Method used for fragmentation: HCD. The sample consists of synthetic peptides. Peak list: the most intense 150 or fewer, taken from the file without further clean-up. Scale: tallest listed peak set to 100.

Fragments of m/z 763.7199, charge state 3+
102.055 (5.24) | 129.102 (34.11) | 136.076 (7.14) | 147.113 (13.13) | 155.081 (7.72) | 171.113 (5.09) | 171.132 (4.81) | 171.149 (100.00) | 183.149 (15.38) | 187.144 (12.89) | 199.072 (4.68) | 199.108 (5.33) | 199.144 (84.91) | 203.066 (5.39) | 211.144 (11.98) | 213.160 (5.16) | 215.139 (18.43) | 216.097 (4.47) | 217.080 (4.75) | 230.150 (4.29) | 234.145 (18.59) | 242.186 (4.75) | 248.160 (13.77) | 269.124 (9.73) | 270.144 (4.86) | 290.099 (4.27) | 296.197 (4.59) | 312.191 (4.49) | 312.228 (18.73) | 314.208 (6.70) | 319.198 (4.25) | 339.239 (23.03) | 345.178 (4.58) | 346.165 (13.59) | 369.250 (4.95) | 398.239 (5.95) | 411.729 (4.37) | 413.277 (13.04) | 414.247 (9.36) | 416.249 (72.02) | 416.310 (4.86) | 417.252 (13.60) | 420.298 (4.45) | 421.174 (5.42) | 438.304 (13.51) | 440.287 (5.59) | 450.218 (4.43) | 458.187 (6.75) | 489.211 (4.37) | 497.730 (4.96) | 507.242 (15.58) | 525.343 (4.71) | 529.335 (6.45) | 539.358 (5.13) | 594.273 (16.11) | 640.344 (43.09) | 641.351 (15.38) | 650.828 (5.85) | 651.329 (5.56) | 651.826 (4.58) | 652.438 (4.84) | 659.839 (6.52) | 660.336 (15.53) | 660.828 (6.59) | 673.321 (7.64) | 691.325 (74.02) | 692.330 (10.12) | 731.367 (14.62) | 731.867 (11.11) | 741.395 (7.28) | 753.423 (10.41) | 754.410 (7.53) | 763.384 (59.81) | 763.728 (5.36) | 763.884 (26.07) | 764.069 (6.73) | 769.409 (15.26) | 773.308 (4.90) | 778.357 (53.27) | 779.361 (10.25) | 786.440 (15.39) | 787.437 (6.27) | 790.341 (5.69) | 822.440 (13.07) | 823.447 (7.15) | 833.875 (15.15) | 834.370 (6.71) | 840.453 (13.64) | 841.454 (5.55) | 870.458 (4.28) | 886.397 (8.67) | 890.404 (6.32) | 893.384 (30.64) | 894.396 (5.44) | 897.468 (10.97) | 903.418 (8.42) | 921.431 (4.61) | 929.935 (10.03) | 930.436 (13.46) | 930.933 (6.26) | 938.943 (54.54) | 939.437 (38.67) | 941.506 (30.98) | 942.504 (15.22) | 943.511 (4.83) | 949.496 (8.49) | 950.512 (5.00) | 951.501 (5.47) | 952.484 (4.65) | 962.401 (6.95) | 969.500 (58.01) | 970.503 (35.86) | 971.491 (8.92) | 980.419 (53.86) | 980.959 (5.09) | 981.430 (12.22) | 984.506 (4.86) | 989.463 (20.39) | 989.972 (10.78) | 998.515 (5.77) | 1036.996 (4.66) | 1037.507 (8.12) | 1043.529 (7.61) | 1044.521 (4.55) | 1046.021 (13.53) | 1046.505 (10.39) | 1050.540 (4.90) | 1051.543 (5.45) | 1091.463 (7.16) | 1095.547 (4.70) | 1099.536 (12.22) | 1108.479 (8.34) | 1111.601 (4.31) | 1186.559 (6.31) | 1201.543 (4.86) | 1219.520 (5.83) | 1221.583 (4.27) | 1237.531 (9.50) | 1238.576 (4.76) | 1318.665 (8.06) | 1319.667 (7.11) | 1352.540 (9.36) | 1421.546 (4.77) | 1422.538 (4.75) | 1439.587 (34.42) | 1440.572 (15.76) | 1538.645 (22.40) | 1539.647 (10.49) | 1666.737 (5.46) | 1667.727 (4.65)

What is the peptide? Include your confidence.
1. VVLTPLKVSDEQSDSPSGSESK 0.99

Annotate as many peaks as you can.
- a2+, 171.149
- b2+, 199.144
- y7+, 691.325
- y18++, 938.943
- y10+, 980.419
- y8+, 778.357
- y18++ iso1, 939.437
- y14+, 1439.587
- y1-H2O+, 129.102
- y9+, 893.384
- int(PLK), 339.239
- y15+, 1538.645
- y19++, 989.463
- b3+, 312.228
- y2+, 234.145
- int(LT), 215.139
- y6+, 594.273
- y5+, 507.242
- int(PL-CO), 183.149
- y16++, 833.875
- y7++, 346.165
- y20++, 1046.021
- y18-NH3++, 930.436
- y1+, 147.113
- b4+, 413.277
- int(LT-CO), 187.144
- y10+ iso1, 981.430
- int(PL), 211.144
- y19++ iso1, 989.972
- y15+ iso1, 1539.647
- y8+ iso1, 779.361
- y7+ iso1, 692.330
- y18-H2O++, 929.935
- y12+, 1237.531
- y13+, 1352.540
- y11+, 1108.479
- y20-NH3++, 1037.507
- y7-H2O+, 673.321
- y11-NH3+, 1091.463
- y10-H2O+, 962.401
- int(PSGSE), 458.187
- y16++ iso1, 834.370
- int(VLT), 314.208
- y17++, 890.404
- y18-NH3++ iso1, 930.933
- y12-H2O+, 1219.520
- int(TPLK), 440.287
- y16+, 1666.737
- int(SD), 203.066
- int(TP), 199.108
- imm E, 102.055
- int(VL), 213.160
- int(TP-CO), 171.113
- y19-NH3++, 980.959
- y14-H2O+, 1421.546
- int(SE), 217.080
- int(LK), 242.186
- y14-H2O+ iso1, 1422.538
- int(PLKVS), 525.343
- y21++, 1095.547
- int(SE-H2O), 199.072
- y20-H2O++, 1036.996
- y16+ iso1, 1667.727
- int(VLT-H2O), 296.197
- y3-H2O+, 345.178
- int(LTP), 312.191
- int(QS), 216.097
- y4+, 450.218
- int(SDS), 290.099

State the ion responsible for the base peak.
It is a2+ at m/z 171.149: the first 2 residues (VV), charge 1+, minus CO.